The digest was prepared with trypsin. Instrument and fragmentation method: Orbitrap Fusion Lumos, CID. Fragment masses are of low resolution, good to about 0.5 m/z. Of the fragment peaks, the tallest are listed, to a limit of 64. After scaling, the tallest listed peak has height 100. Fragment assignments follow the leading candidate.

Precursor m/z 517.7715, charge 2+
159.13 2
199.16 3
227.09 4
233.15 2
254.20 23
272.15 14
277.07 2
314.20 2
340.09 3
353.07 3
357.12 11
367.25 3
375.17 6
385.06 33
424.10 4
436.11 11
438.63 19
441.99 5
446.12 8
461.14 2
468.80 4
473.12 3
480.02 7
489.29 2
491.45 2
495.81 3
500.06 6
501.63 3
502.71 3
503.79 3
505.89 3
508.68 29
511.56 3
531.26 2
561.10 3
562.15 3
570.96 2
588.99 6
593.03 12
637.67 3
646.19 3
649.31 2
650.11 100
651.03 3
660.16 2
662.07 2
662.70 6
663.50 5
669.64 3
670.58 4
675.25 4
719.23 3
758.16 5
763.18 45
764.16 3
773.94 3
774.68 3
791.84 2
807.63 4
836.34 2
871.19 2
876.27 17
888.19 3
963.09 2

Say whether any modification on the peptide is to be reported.
Yes. Reportable: N-ethylmaleimide on C8.

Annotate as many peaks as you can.
y2	375.17
y3	446.12
y4	593.03
y5	650.11
y6	763.18
y7	876.27
y7^2	438.63
b3	272.15
b4	385.06
b5	441.99
b7	660.16
b8	888.19
b3-H2O	254.20
b5-H2O	424.10
y2-H2O or a4	357.12
prec-H2O^2	508.68
y5 13C	651.03
y6 13C	764.16

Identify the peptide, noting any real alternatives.
ASILGFAC(+125.05)K
Probability correct: 0.99